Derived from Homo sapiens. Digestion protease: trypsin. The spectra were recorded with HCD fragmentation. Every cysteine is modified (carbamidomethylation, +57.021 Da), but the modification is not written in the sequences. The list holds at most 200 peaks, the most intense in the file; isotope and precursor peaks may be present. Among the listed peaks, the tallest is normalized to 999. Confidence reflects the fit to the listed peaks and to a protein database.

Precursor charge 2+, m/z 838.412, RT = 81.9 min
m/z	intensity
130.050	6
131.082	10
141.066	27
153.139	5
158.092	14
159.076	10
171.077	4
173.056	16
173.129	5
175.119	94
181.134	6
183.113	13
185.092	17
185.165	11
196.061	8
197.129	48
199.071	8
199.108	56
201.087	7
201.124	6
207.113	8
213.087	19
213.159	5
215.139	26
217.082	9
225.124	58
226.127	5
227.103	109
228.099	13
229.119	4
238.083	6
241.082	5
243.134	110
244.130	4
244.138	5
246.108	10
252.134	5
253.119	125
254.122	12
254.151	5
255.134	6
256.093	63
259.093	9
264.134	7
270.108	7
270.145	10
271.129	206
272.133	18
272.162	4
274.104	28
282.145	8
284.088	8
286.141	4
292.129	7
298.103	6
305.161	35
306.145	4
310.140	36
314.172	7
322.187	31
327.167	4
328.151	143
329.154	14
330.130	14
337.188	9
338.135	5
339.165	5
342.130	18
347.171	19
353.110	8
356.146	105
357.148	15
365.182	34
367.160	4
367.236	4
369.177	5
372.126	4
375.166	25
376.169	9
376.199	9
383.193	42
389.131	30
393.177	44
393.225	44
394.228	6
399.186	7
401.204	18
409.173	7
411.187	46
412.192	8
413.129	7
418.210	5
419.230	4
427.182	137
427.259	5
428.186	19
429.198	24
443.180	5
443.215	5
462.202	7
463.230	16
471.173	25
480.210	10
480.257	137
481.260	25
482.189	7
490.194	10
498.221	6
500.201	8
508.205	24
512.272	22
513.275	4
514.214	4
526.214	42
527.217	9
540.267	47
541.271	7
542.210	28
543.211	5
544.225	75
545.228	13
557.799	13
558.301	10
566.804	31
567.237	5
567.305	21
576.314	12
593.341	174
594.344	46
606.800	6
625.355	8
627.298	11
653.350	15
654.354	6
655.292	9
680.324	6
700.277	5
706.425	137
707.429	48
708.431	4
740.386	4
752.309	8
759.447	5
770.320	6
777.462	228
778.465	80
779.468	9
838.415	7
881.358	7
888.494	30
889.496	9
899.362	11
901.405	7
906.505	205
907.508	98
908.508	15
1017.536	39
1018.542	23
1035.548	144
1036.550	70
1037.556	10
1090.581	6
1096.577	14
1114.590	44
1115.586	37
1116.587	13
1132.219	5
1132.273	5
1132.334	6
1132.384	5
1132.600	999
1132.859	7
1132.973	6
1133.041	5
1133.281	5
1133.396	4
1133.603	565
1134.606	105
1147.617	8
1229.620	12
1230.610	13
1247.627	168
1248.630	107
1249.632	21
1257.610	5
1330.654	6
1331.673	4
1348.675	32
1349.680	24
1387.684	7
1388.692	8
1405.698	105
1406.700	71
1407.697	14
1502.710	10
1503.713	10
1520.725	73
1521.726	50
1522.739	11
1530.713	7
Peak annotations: y1+ at 175.119, y2+ at 322.187, y3+ at 393.225, y4+ at 480.257, y5+ at 593.341, y6+ at 706.425, y7+ at 777.462, y8+ at 906.505, y9+ at 1035.548, y10+ at 1132.600, y10++ at 566.804, y11+ at 1247.627, y12+ at 1348.675, y13+ at 1405.698, y1-NH3+ at 158.092, y2-NH3+ at 305.161, y3-NH3+ at 376.199, y4-NH3+ at 463.230, y5-NH3+ at 576.314, y7-H2O+ at 759.447, y8-H2O+ at 888.494, y9-H2O+ at 1017.536, y10-H2O+ at 1114.590, y10-H2O++ at 557.799, y11-H2O+ at 1229.620, y11-NH3+ at 1230.610, y12-H2O+ at 1330.654, y13-H2O+ at 1387.684, y14-NH3+ at 1502.710, b8-H2O+ at 881.358, prec++ at 838.415, internal GT-CO at 131.082, internal GT-H2O at 141.066, internal GT at 159.076, internal LS-CO at 173.129, internal LS-H2O at 183.113, internal DP-CO at 185.092, internal TD-H2O at 199.071, internal PE-CO at 199.108, internal EA at 201.087, internal LS at 201.124, internal DP at 213.087, internal TD at 217.082, internal PE at 227.103, internal EE-H2O at 241.082, internal LSA-H2O at 254.151, internal GTD-H2O at 256.093, internal EE at 259.093, internal LSA at 272.162, internal GTD at 274.104, internal SAF at 306.145, internal EAI at 314.172, internal EEA at 330.130, internal PEE-H2O at 338.135, internal DPE at 342.130, internal PEE at 356.146, internal LSAF at 419.230, internal PEEA at 427.182, internal TDPE at 443.180, internal EEAI at 443.215, internal DPEE at 471.173, internal PEEAI at 540.267, internal PEEAIL at 653.350, internal PEE iso1 at 357.148, y3+ iso1 at 394.228, internal PEEA iso1 at 428.186, y4+ iso1 at 481.260, internal PEEAI iso1 at 541.271, y10-H2O++ iso1 at 558.301, y10++ iso1 at 567.305, y5+ iso1 at 594.344, internal PEEAIL iso1 at 654.354, y6+ iso1 at 707.429, y6+ iso2 at 708.431, y7+ iso1 at 778.465, y7+ iso2 at 779.468, y8-H2O+ iso1 at 889.496, y8+ iso1 at 907.508, y8+ iso2 at 908.508, y9-H2O+ iso1 at 1018.542, y9+ iso1 at 1036.550, y9+ iso2 at 1037.556, y10-H2O+ iso1 at 1115.586, y10-H2O+ iso2 at 1116.587, y11+ iso1 at 1248.630, y11+ iso2 at 1249.632, y12+ iso1 at 1349.680, y13-H2O+ iso1 at 1388.692, y13+ iso1 at 1406.700, y13+ iso2 at 1407.697, y14-NH3+ iso1 at 1503.713
Leading candidate: (carb)-LNGTDPEEAILSAFR
Assignment confidence: 90%
Mods: carbamylation on the N-terminus; Monoisotopic mass: 1674.8213 Da; From protein: Myosin regulatory light chain 2, atrial isoform (MYL7, Q01449); Protein's organism: Homo sapiens; Observed mass: 1674.809 Da; Stretches of unproven order: L1-N2